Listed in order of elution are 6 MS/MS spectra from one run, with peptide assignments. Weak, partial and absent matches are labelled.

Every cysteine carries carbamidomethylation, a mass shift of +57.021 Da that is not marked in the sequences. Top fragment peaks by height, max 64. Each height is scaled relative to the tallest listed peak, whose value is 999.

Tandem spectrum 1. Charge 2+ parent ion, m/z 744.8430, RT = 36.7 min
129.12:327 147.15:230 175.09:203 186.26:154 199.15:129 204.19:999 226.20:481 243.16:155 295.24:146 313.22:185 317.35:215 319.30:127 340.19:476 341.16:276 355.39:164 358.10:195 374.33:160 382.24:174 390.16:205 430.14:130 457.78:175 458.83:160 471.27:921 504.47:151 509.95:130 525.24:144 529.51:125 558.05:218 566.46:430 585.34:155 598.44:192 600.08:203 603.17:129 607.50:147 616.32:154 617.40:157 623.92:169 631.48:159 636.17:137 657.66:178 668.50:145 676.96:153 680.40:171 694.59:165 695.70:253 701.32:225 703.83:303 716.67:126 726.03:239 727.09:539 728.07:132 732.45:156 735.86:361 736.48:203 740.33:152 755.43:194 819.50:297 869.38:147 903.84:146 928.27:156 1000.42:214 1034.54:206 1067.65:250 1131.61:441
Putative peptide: QNDPTNSM[Oxidation]NPGIGK
Assignment confidence: 0.99
Lower-ranked matches: -
Formula: C59H97N19O24S
Monoisotopic mass: 1487.6675 Da
Mass error: +2.7 ppm
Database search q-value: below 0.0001
Annotated peaks: y2 (204.19) | y5 (471.27) | b2-NH3 (226.20) | b3-H2O (340.19) | y11 (1131.61) | y11++ (566.46) | precursor-H2O++ (735.86) | y1-H2O (129.12) | y8 (819.50) | y1 (147.15) | y3 (317.35) | b9-H2O (1000.42) | y10 (1034.54) | b3 (358.10) | y12++ (623.92) | y4 (374.33) | y7 (732.45) | b2 (243.16) | y6 (585.34) | y2-H2O (186.26) | b7-NH3 (740.33)

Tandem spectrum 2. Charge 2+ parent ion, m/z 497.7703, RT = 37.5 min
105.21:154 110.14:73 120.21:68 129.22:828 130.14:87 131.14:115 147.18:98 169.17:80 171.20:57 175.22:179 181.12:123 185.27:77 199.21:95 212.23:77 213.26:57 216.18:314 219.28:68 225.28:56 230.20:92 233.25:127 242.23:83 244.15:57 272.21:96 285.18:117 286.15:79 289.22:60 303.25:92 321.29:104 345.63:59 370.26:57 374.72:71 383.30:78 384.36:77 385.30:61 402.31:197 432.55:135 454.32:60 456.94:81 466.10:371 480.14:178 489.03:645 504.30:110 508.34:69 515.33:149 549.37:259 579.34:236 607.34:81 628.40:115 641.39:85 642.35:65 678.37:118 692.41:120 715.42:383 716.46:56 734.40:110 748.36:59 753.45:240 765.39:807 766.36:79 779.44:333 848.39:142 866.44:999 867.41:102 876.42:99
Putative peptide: KTSEFLNR
Assignment confidence: 0.99
Lower-ranked matches: -
Formula: C43H71N13O14
Monoisotopic mass: 993.5243 Da
Mass error: +1.7 ppm
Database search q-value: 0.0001
Annotated peaks: y7 (866.44) | y6 (765.39) | precursor-H2O++ (489.03) | y4 (549.37) | y3 (402.31) | y1 (175.22) | y5 (678.37) | y7 13C (867.41) | y2-NH3 (272.21) | b2 (230.20) | y6 13C (766.36) | y6++ (383.30) | b2-H2O (212.23) | Imm-F (120.21) | y6-NH3 (748.36)

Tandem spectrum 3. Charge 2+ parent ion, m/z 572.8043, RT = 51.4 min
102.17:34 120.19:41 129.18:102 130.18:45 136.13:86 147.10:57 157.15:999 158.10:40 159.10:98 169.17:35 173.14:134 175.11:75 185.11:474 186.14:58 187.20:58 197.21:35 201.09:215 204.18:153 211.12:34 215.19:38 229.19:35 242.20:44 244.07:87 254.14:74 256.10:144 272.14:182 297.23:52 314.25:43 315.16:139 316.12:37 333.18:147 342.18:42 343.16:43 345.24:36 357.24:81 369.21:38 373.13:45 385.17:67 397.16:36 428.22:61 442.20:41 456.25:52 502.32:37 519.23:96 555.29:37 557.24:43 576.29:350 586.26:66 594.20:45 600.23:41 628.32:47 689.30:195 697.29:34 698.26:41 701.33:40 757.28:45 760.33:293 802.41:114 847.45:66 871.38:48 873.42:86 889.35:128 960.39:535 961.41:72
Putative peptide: AIAEALGWEGK
Assignment confidence: 0.99
Lower-ranked matches: -
Formula: C52H81N13O16
Monoisotopic mass: 1143.5924 Da
Mass error: +1.4 ppm
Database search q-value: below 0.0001
Annotated peaks: a2 (157.15) | y9 (960.39) | b2 (185.11) | y5 (576.29) | y7 (760.33) | y6 (689.30) | y2 (204.18) | y3 (333.18) | b3 (256.10) | y3-H2O (315.16) | y8 (889.35) | Imm-W (159.10) | y4 (519.23) | a4 (357.24) | y9 13C (961.41) | b4 (385.17) | a5 (428.22) | y1 (147.10) | b5 (456.25) | y8-H2O (871.38) | y6++ (345.24)

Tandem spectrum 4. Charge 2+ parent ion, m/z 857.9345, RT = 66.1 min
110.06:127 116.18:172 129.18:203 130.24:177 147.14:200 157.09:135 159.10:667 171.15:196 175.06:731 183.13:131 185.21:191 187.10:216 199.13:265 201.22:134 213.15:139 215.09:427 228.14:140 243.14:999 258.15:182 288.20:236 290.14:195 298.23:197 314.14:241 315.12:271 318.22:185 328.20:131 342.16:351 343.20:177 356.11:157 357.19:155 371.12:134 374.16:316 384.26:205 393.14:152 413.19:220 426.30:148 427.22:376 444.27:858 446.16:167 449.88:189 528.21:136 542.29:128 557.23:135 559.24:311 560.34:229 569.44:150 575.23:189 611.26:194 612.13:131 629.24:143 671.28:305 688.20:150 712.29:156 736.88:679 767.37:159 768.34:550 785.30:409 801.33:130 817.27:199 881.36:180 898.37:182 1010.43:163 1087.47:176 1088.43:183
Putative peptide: LEMWQELPEDIRR
Assignment confidence: 0.99
Lower-ranked matches: -
Formula: C75H119N21O23S
Monoisotopic mass: 1713.8508 Da
Mass error: +2.1 ppm
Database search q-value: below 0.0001
Annotated peaks: b2 (243.14) | y3 (444.27) | y1 (175.06) | y11++ (736.88) | Imm-W (159.10) | y6-NH3 (768.34) | a2 (215.09) | y6 (785.30) | y3-NH3 (427.22) | b3 (374.16) | y4 (559.24) | b5-NH3 or y10++ (671.28) | y2-NH3 (314.14) | b6 (817.27) | y7++ (449.88) | y7 (898.37) | b8-NH3 (1010.43) | y6-H2O (767.37) | b3-H2O (356.11) | y6++ (393.14) | b5 or y5 (688.20) | y3-H2O (426.30) | y1-H2O (157.09) | y12++ (801.33) | y4-NH3 or b4-H2O (542.29)

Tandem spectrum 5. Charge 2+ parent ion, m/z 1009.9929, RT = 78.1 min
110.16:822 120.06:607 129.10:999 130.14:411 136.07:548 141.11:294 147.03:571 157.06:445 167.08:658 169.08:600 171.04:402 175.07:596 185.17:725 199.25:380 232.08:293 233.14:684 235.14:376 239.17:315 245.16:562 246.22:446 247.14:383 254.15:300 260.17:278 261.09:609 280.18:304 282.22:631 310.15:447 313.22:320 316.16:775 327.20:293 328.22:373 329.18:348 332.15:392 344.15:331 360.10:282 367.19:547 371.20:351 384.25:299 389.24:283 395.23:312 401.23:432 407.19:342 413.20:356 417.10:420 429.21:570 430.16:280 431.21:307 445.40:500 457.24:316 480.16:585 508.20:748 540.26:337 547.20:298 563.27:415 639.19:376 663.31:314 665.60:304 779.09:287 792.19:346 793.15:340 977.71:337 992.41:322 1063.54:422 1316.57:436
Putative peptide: VVGDHMGM[Oxidation]LATVMNGLAMR
Assignment confidence: 0.85
Lower-ranked matches: VVGDHM[Oxidation]GMLATVMNGLAMR, probability 0.05
Localization is not certain.
Formula: C83H143N25O25S4
Monoisotopic mass: 2017.9570 Da
Mass error: +7.1 ppm
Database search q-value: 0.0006
Annotated peaks for the leading candidate: Imm-H (110.16) | b5 (508.20) | y1 (175.07) | y1-H2O (157.06) | y10 (1063.54) | a2 (171.04) | b2 (199.25) | b6 (639.19) | b4 (371.20) | y7 (792.19) | y9 (992.41) | y5 (547.20) | y3-NH3 (360.10)

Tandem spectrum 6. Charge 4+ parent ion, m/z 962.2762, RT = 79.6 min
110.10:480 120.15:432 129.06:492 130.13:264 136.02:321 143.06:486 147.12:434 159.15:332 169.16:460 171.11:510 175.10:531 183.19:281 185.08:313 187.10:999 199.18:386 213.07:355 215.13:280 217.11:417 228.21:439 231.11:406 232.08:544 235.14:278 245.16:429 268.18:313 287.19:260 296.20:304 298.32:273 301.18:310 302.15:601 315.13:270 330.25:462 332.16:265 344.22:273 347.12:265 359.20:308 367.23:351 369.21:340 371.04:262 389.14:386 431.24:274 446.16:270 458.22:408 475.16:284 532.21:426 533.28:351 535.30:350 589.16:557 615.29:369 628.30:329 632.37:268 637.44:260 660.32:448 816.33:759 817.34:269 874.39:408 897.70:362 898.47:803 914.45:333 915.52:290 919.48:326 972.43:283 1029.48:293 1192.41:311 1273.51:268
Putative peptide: LNLDNLLPHHSAVAQTGGAVSQGQNTLPLTRPVIASR
Assignment confidence: 0.60
Lower-ranked matches: something unlisted, probability 0.40
Annotated peaks: y1 (175.10) | Imm-H (110.10) | b2 (228.21) | y3-H2O (315.13) | y4 (446.16) | b19+++ (637.44)

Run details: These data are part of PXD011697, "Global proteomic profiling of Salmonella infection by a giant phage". The sample material stems from Salmonella phage SPN3US. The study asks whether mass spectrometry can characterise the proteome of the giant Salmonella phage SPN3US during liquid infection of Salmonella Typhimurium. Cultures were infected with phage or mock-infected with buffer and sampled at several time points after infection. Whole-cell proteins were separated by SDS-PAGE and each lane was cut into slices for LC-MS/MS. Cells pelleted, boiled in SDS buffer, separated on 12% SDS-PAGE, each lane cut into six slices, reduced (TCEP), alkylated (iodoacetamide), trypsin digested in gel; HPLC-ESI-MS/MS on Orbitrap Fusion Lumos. The sample: material: cells; medium: M9CA medium with glucose. Peptides were produced with trypsin as the protease. MS/MS acquired on Orbitrap Fusion Lumos. Fragment masses are of low resolution, good to about 0.5 m/z.